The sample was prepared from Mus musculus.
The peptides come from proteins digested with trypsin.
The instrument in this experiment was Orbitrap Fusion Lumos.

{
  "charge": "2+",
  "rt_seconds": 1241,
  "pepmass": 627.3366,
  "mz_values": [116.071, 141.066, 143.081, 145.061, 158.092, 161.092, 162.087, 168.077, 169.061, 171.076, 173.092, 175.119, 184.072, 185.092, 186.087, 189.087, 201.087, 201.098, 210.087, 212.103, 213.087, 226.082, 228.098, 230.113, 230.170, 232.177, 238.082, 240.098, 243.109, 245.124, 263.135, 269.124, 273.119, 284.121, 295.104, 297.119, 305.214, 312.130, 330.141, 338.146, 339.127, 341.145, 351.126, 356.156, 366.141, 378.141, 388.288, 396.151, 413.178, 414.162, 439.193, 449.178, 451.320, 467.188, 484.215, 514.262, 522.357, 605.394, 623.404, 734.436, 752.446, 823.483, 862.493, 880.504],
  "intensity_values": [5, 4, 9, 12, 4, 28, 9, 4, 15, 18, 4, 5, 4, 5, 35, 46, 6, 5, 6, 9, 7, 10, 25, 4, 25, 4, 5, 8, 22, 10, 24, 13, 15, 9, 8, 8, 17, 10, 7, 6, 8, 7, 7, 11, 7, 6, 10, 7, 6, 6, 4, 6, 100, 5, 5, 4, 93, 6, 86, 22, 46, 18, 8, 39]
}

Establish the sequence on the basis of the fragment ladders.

Since the precursor at m/z 627.3366 has charge 2+, its neutral mass is 1252.659 Da.

y-ion ladder, read starting at the C-terminus, from H2O plus a proton (19.018):
y1 451.320: +432.302 = K(+304.21)
y2 522.357: +71.037 = A
y3 623.404: +101.047 = T
y4 752.446: +129.042 = E
y5 823.483: +71.037 = A
y6 880.504: +57.021 = G
What is left from the last y ion to MH+: 373.16 = a gap of unknown composition

So far the sequence reads {373.16}GAETAK[TMTpro], with masses in place of the unread parts.

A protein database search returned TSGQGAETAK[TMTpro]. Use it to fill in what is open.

TSGQ weighs 373.160, for the gap of 373.16.
The whole peptide comes to 1252.658 Da, against 1252.659 measured.

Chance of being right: 99%
Ions assigned:
- 451.320: y1
- 522.357: y2
- 623.404: y3
- 752.446: y4
- 823.483: y5
- 880.504: y6
- 189.087: b2
- 605.394: y3-H2O
- 734.436: y4-H2O
- 862.493: y6-H2O
- 171.076: b2-H2O
- 228.098: b3-H2O
- 356.156: b4-H2O
- 413.178: b5-H2O
- 414.162: b5-NH3
- 484.215: b6-H2O
- 161.092: a2
- 145.061: int SG
- 158.092: int GQ-CO
- 173.092: int TA
- 186.087: int GQ
- 201.087: int AE
- 243.109: int GQG
- 273.119: int SGQ
- 330.141: int SGQG
- 305.214: tag ion